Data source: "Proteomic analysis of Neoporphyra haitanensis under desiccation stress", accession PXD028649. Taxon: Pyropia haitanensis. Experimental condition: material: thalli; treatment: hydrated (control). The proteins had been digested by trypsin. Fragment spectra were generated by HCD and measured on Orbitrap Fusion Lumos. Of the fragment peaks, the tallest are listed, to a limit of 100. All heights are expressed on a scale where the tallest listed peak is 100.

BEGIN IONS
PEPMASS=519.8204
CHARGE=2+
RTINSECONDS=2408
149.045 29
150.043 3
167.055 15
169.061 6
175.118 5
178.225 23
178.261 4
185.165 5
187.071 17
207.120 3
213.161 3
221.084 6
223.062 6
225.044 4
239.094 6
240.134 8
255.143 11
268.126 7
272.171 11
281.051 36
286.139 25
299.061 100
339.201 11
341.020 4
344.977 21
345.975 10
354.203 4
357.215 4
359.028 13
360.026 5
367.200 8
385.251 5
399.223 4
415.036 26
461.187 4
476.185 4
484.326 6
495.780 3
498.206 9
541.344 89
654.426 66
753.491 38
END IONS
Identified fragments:
541.344	y5
654.426	y6
753.491	y7
286.139	b3
187.071	b2
255.143	y2-NH3
272.171	y2
367.200	b4-H2O
268.126	b3-H2O
169.061	b2-H2O
484.326	y4
175.118	y1
385.251	y3
185.165	internal VL-CO
213.161	internal VL
Matches: {"EGVVLGVIPR": 0.99}
Chemical formula: C47H83N13O13; Monoisotopic mass: 1037.6233 Da; Intensity explained: 45%; Bond coverage: 8 of 9; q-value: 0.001; Protein match: Uncharacterized protein (I4F81_001577, A0ACC3BN13); Protein positions: 168-177; Observed mass: 1037.626 Da; Order not shown by the fragments: E1-G2